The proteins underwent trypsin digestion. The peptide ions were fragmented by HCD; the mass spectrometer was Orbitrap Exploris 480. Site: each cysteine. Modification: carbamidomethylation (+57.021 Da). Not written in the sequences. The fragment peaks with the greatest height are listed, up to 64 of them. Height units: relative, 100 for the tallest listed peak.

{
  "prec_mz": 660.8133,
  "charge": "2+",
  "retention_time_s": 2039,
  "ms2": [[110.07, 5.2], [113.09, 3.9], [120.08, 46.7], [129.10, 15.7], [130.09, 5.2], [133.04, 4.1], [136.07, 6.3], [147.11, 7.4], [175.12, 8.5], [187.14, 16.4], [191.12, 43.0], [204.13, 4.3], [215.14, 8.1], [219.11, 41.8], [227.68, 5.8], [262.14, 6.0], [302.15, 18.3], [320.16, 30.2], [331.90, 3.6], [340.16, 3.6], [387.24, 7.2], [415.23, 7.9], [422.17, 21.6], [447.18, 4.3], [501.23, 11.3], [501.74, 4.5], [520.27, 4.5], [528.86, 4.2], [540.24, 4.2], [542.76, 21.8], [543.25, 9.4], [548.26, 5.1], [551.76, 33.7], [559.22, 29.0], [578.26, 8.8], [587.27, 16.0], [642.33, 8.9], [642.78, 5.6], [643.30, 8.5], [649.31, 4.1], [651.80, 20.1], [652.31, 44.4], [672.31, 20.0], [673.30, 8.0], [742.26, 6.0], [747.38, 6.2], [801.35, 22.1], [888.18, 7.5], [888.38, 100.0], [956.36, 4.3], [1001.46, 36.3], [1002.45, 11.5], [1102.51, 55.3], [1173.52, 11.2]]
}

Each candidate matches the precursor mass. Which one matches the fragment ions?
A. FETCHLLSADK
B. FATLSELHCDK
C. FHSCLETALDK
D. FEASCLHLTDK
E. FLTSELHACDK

B, FATLSELHCDK. b and y ions matched: 3 for A, 15 for B, 3 for C, 3 for D and 4 for E.

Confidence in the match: 99%
Fragment assignments:
147.11 → y1
262.14 → y2
422.17 → y3
559.22 → y4
672.31 → y5
801.35 → y6
888.38 → y7
1001.46 → y8
501.23 → y8 2+
1102.51 → y9
551.76 → y9 2+
587.27 → y10 2+
219.11 → b2
320.16 → b3
520.27 → b5
649.31 → b6
129.10 → y1-H2O
130.09 → y1-NH3
542.76 → y9-H2O 2+
543.25 → y9-NH3 2+
578.26 → y10-H2O 2+
302.15 → b3-H2O
415.23 → b4-H2O
191.12 → a2
651.80 → precursor-H2O 2+
652.31 → precursor-NH3 2+
187.14 → internal TL-CO
215.14 → internal TL
110.07 → imm(H)
120.08 → imm(F)
133.04 → imm(C(cam))